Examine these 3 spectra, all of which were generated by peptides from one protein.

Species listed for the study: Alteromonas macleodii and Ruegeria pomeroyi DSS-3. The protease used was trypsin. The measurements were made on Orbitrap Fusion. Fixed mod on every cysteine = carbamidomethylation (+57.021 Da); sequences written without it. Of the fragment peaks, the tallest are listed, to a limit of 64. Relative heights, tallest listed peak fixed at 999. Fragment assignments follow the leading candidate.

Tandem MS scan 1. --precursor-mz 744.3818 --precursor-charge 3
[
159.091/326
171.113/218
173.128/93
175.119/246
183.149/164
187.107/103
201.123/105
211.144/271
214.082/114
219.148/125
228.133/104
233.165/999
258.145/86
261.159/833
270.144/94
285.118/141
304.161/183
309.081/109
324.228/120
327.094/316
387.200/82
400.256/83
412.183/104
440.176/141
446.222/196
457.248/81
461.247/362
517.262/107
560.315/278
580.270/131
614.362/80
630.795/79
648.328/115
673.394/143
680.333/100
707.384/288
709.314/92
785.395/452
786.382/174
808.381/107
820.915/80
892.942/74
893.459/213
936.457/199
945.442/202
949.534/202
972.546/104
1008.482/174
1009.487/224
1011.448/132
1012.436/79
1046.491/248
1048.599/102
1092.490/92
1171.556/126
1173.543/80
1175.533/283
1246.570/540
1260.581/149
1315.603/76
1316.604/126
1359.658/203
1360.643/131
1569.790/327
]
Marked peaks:
- 175.119: y1+
- 304.161: y2+
- 580.270: y4+
- 709.314: y5+
- 808.381: y6+
- 945.442: y7+
- 1046.491: y8+
- 1175.533: y9+
- 1246.570: y10+
- 1359.658: y11+
- 680.333: y11++
- 1569.790: y13+
- 785.395: y13++
- 820.915: y14++
- 892.942: y16++
- 936.457: y17++
- 261.159: b2+
- 233.165: a2+
- 183.149: PL-CO internal
- 187.107: VS internal
- 211.144: PL internal
- 324.228: PLL internal
Possible identities:
- LFVSGSAPLLAETHVEFEER: 99%

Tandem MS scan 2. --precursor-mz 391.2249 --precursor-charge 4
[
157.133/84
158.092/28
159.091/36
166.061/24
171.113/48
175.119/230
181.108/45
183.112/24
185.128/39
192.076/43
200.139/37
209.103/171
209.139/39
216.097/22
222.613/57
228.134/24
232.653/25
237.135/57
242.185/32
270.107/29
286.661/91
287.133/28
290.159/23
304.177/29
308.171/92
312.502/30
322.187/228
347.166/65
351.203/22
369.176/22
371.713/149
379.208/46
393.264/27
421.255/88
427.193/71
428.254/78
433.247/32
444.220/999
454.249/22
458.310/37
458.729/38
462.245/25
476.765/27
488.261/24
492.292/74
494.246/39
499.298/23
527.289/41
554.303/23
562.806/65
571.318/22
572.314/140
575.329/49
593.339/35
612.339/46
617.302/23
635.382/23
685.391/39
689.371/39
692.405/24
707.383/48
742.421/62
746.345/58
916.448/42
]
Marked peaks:
- 175.119: y1+
- 347.166: y3+
- 444.220: y4+
- 222.613: y4++
- 572.314: y5+
- 286.661: y5++
- 685.391: y6+
- 742.421: y7+
- 371.713: y7++
- 428.254: y8++
- 571.318: y11++
- 185.128: b2+
- 322.187: b3+
- 421.255: b4+
- 492.292: b5+
- 593.339: b6+
- 707.383: b7+
- 158.092: y1-NH3+
- 427.193: y4-NH3+
- 554.303: y5-H2O+
- 476.765: y9-NH3++
- 527.289: y10-NH3++
- 562.806: y11-NH3++
- 612.339: y12-NH3++
- 304.177: b3-H2O+
- 575.329: b6-H2O+
- 157.133: a2+
- 171.113: VA internal
- 181.108: AH-CO internal
- 200.139: NL-CO internal
- 209.103: AH internal
- 209.139: HV-CO internal
- 216.097: TN internal
- 228.134: NL internal
- 237.135: HV internal
- 242.185: LK internal
- 270.107: PGD internal
- 287.133: ATN internal
- 308.171: AHV internal
- 379.208: AHVA internal
Possible identities:
- LAHVATNLGLKPGDR: 99%
Likely co-fragmented peptide: LAAGLEEHGFK, 3+, precursor 391.21. Ions: y3+ 351.203, y4+ 488.261, y5+ 617.302, y6+ 746.345, y8+ 916.448

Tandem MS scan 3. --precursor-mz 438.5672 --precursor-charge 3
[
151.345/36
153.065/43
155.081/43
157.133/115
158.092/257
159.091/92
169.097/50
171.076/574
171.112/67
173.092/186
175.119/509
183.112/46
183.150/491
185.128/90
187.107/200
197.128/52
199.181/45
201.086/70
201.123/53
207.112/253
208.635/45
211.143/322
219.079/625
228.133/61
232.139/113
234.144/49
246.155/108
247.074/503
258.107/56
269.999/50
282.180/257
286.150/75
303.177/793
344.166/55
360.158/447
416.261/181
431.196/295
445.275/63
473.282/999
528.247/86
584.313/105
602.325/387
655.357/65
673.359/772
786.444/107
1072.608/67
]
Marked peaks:
- 175.119: y1+
- 246.155: y2+
- 303.177: y3+
- 416.261: y4+
- 208.635: y4++
- 473.282: y5+
- 602.325: y6+
- 673.359: y7+
- 786.444: y8+
- 247.074: b2+
- 360.158: b3+
- 431.196: b4+
- 528.247: b5+
- 158.092: y1-NH3+
- 286.150: y3-NH3+
- 584.313: y6-H2O+
- 655.357: y7-H2O+
- 219.079: a2+
- 157.133: LA-CO internal
- 169.097: AP internal
- 171.112: GL internal
- 173.092: AE-CO internal
- 183.150: PI-CO internal
- 185.128: LA internal
- 201.086: AE internal
- 211.143: PI internal
- 228.133: GLG internal
- 258.107: AEG internal
- 282.180: LAP internal
Possible identities:
- DMLAPIAEGLGAR: 99%

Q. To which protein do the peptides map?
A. Long-chain-fatty-acid--CoA ligase, putative (SPOA0282, Q5LKU7, Ruegeria pomeroyi).

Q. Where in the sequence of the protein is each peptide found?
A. LAHVATNLGLKPGDR (41-55), DMLAPIAEGLGAR (112-124), LFVSGSAPLLAETHVEFEER (272-291).

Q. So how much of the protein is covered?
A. Coverage = 48/505 residues = 10%.